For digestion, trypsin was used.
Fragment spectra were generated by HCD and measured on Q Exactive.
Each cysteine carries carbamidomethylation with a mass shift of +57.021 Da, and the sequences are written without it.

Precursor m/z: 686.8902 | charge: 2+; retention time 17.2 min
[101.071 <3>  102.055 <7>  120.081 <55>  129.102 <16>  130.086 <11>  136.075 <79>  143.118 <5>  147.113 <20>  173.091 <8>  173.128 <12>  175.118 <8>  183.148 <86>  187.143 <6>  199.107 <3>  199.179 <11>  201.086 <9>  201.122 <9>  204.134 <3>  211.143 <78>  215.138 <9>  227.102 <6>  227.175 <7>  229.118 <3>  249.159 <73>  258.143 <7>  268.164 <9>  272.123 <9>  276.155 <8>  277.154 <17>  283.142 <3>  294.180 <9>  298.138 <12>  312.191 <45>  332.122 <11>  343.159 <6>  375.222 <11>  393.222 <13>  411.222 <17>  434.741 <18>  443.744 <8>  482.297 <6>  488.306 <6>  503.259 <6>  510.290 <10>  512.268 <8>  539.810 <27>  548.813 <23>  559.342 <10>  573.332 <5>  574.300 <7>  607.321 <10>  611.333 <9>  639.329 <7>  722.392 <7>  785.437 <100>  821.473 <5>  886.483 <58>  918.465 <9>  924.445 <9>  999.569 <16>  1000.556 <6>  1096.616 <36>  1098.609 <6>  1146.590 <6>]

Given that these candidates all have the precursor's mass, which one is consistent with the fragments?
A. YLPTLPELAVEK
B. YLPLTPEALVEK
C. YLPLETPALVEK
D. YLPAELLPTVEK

Best fit: B
Totals of matched b and y ions: 10 for A, 13 for B, 11 for C and 8 for D.

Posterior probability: 0.99
Annotated peaks: imm(E) = 102.055, y(1)-H2O = 129.102, y(1)-NH3 = 130.086, imm(Y) = 136.075, y(1) = 147.113, int. EA-CO = 173.091, int. LP-CO = 183.148, int. LT-CO = 187.143, int. TP = 199.107, int. EA = 201.086, int. VE-CO = 201.122, int. LP = 211.143, int. LT = 215.138, int. PE = 227.102, int. VE = 229.118, a(2) = 249.159, y(2)-H2O = 258.143, y(2) = 276.155, b(2) = 277.154, int. PLT-H2O = 294.180, int. PEA = 298.138, int. PLT = 312.191, y(3) = 375.222, y(7)²⁺ = 393.222, int. PEAL = 411.222, y(8)-H2O²⁺ = 434.741, y(8)²⁺ = 443.744, y(4) = 488.306, int. PEALV = 510.290, y(10)-H2O²⁺ = 539.810, y(10)²⁺ = 548.813, y(5) = 559.342, int. PEALVE = 639.329, y(7) = 785.437, y(8) = 886.483, y(9) = 999.569, y(10) = 1096.616